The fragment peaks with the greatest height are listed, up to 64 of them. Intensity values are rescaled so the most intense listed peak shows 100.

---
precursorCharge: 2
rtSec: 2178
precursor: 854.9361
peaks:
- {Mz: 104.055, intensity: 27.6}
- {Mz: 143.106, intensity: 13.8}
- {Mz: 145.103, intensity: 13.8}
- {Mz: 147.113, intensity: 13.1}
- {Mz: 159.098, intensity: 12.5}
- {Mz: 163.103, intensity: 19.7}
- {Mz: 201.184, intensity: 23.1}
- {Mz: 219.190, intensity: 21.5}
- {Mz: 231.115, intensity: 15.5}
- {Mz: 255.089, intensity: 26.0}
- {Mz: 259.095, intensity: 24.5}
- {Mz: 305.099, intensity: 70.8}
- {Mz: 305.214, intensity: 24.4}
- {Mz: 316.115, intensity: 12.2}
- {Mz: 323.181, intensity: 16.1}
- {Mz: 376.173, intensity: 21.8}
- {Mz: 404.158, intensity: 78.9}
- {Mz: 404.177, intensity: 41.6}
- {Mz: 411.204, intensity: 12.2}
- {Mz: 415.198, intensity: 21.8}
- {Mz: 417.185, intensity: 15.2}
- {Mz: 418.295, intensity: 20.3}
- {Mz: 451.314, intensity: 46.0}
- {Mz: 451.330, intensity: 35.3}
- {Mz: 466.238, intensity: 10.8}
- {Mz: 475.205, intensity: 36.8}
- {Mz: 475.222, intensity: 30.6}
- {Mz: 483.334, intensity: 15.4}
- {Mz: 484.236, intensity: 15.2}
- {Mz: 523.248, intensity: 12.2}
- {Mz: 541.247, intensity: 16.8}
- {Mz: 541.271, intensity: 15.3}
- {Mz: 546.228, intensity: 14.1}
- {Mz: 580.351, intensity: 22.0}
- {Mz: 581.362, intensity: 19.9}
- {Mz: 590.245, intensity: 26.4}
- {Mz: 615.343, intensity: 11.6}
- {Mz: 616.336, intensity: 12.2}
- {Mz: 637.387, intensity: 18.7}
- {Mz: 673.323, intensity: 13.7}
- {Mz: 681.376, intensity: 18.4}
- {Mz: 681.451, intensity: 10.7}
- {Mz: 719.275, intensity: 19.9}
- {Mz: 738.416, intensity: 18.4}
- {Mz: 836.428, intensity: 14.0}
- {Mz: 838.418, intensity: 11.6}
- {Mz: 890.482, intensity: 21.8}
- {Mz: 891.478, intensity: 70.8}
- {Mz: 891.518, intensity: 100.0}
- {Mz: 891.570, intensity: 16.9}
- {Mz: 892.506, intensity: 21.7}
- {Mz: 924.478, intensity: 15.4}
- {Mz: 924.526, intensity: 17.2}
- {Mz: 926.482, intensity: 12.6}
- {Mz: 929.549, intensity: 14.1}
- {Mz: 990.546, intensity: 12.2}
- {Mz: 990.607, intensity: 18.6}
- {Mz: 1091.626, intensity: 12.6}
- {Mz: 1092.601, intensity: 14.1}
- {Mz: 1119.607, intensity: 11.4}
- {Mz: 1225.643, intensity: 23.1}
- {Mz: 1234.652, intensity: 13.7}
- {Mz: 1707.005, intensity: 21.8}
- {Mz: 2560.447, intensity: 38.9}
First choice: [Acetyl]-MMVADEVPLDDK[iTRAQ8plex]
Conf.: near certain, 99%
Mods: acetylation on the N-terminus and an iTRAQ 8-plex tag on K12 | Matched intensity: 27% | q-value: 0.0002 | Residues the ladder does not order: M1-M2, V3-A4, P8-L9
Annotated peaks: 451.314 y1, 681.376 y3, 891.518 y5, 1119.607 y7, 1234.652 y8, 305.099 b2, 475.205 b4, 719.275 b6, 376.173 a3, 316.115 internal ADE, 104.055 imm M, 305.214 tag ion

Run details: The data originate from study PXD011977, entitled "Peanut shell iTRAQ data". The specimen is from Arachis hypogaea. The enzyme used for digestion was trypsin. Mass spectrometer used: TripleTOF 5600.